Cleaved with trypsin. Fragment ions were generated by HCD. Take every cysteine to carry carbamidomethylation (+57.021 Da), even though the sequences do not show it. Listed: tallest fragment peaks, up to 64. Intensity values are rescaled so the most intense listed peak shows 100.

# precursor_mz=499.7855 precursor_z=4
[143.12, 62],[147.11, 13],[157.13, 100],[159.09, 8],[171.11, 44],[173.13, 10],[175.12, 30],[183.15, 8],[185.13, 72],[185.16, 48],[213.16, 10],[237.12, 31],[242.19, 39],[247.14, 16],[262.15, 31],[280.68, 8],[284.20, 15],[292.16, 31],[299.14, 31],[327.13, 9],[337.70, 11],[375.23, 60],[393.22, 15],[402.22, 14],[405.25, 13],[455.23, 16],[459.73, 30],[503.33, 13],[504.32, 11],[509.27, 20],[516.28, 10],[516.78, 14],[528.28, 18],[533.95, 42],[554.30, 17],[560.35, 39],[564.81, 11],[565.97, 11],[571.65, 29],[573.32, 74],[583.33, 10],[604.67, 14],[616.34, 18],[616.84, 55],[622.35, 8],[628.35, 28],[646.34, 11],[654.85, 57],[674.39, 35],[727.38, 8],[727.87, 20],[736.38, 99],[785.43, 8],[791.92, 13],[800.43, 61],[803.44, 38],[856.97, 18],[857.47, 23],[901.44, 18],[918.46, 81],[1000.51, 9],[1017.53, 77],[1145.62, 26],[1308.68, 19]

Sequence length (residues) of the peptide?
The peptide is 17 residues long.

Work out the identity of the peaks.
175.12 = y1 | 262.15 = y2 | 375.23 = y3 | 503.33 = y4 | 560.35 = y5 | 280.68 = y5^2 | 674.39 = y6 | 337.70 = y6^2 | 803.44 = y7 | 402.22 = y7^2 | 918.46 = y8 | 459.73 = y8^2 | 1017.53 = y9 | 509.27 = y9^2 | 1145.62 = y10 | 573.32 = y10^2 | 1308.68 = y11 | 654.85 = y11^2 | 736.38 = y12^2 | 800.43 = y13^2 | 533.95 = y13^3 | 856.97 = y14^2 | 571.65 = y14^3 | 604.67 = y15^3 | 628.35 = y16^3 | 185.13 = b2 | 284.20 = b3 | 785.43 = y7-H2O | 393.22 = y7-H2O^2 | 901.44 = y8-NH3 | 1000.51 = y9-NH3 | 564.81 = y10-NH3^2 | 646.34 = y11-NH3^2 | 727.38 = y12-H2O^2 | 727.87 = y12-NH3^2 | 791.92 = y13-NH3^2 | 157.13 = a2 | 143.12 = AV-CO internal | 171.11 = AV internal | 185.16 = VL-CO internal | 213.16 = VL internal | 242.19 = LK internal | 292.16 = KY internal | 299.14 = YY-CO internal | 327.13 = YY internal | 405.25 = LKY internal | 455.23 = KYY internal | 554.30 = YYKV internal | 583.33 = KYYK internal | 857.47 = y14^2 13C

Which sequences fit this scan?
LAVLKYYKVDENGKISR
How sure: 99%
Other candidates: none

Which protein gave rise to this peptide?
Ubiquitin-ribosomal protein eS31 fusion protein (RPS27A, P62979), residues 100 to 116.

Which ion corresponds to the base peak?
The ion observed at m/z 157.13 is a2. It represents the first 2 residues (LA), charge 1+, minus CO.